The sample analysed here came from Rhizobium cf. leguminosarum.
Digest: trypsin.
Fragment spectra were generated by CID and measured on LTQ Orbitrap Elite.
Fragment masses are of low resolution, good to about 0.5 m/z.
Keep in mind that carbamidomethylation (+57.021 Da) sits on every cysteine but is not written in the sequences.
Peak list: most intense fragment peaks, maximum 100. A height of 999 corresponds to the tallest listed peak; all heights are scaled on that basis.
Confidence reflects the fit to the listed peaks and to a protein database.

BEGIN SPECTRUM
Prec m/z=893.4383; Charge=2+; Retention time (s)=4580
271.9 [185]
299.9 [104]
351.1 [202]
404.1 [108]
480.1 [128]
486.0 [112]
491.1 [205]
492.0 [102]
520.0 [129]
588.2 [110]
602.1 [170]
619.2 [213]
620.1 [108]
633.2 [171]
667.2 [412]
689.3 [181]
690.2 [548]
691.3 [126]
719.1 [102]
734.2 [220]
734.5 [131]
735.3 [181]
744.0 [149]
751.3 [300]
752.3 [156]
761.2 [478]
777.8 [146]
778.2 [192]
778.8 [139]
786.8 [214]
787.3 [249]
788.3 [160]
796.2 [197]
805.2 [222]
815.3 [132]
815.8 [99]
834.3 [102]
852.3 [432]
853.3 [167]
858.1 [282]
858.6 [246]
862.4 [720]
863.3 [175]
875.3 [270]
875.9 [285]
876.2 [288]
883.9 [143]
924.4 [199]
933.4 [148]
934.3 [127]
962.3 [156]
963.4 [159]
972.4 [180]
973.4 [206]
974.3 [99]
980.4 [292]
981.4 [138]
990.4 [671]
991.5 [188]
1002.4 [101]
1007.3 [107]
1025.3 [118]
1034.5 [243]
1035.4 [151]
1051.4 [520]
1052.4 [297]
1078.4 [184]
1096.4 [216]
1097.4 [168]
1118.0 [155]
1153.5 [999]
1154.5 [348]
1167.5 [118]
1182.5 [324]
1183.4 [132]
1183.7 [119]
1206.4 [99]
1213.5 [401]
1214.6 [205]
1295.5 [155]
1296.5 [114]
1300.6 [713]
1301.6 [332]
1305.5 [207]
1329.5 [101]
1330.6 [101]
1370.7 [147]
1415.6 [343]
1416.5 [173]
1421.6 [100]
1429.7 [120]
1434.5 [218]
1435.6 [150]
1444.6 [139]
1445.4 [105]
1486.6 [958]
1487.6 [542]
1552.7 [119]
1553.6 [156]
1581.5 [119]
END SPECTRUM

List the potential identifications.
WIADFYQTAAQSGISK, 90%

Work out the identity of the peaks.
y11 = 1153.5 | y14 = 1486.6 | y9 = 862.4 | y12 = 1300.6 | y10 = 990.4 | y7 = 690.2 | y14 13C = 1487.6 | y8 = 761.2 | y11 13C = 1154.5 | y13 = 1415.6 | y12 13C = 1301.6 | b9 = 1096.4 | y6 = 619.2 | y10-NH3 = 973.4 | y5 = 491.1 | b7 = 924.4 | b6 = 796.2 | b6-H2O = 778.2 | y10 13C = 991.5 | b9-H2O = 1078.4 | y10-H2O = 972.4 | y9 13C = 863.3 | y13 13C = 1416.5 | b5 = 633.2 | b9 13C = 1097.4 | b11 = 1295.5 | y7 13C = 691.3 | b14 = 1552.7 | b10 = 1167.5 | b8 = 1025.3 | b11 13C = 1296.5 | b4 = 486.0 | y4 = 404.1 | y6 13C = 620.1 | b8-H2O = 1007.3 | b2 = 299.9 | b13-H2O = 1421.6 | y10-NH3 13C = 974.3

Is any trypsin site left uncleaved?
No site was missed.

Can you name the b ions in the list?
b2, b4, b5, b6, b7, b8, b9, b10, b11 and b14.

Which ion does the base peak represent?
For m/z 1153.5, the assignment is y11: the last 11 residues (YQTAAQSGISK), charge 1+.